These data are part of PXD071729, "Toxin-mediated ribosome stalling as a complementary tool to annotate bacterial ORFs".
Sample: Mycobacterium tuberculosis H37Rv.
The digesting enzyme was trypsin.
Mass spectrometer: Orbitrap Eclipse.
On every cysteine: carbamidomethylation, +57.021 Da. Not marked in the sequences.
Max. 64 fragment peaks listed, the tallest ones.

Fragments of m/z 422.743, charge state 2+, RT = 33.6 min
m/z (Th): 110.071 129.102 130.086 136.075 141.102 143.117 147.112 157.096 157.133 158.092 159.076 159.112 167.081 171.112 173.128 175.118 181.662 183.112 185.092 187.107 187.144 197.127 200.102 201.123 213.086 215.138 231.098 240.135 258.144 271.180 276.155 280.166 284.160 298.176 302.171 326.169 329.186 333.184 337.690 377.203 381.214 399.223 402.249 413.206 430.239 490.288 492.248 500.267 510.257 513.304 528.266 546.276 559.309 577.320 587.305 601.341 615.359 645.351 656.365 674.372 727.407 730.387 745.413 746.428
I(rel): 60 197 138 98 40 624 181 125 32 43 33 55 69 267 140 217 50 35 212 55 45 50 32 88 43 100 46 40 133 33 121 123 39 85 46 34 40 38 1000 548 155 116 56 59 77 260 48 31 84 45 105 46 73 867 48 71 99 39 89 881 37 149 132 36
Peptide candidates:
- VAPSITEK | almost certain, 99%
Formula: C37H65N9O13
Theoretical neutral mass: 843.4702 Da
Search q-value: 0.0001
Protein match: Glycerol-3-phosphate dehydrogenase 2 (glpD2, P9WN79)
Location: 410-417
Species: Mycobacterium tuberculosis
Measured neutral mass: 843.471 Da
Order not shown by the fragments: none
Annotation:
147.112 → y1
276.155 → y2
377.203 → y3
490.288 → y4
577.320 → y5
674.372 → y6
337.690 → y6 2+
745.413 → y7
171.112 → b2
129.102 → y1-H2O
130.086 → y1-NH3
258.144 → y2-H2O
559.309 → y5-H2O
656.365 → y6-H2O
143.117 → a2
157.096 → internal-PS-CO
167.081 → internal-PS-H2O
173.128 → internal-SI-CO
183.112 → internal-SI-H2O
185.092 → internal-PS
187.144 → internal-IT-CO
197.127 → internal-IT-H2O
201.123 → internal-SI
213.086 → internal-TE-H2O
215.138 → internal-IT
231.098 → internal-TE
280.166 → internal-PSI-H2O
284.160 → internal-SIT-H2O
298.176 → internal-PSI
302.171 → internal-SIT
399.223 → internal-PSIT
528.266 → internal-PSITE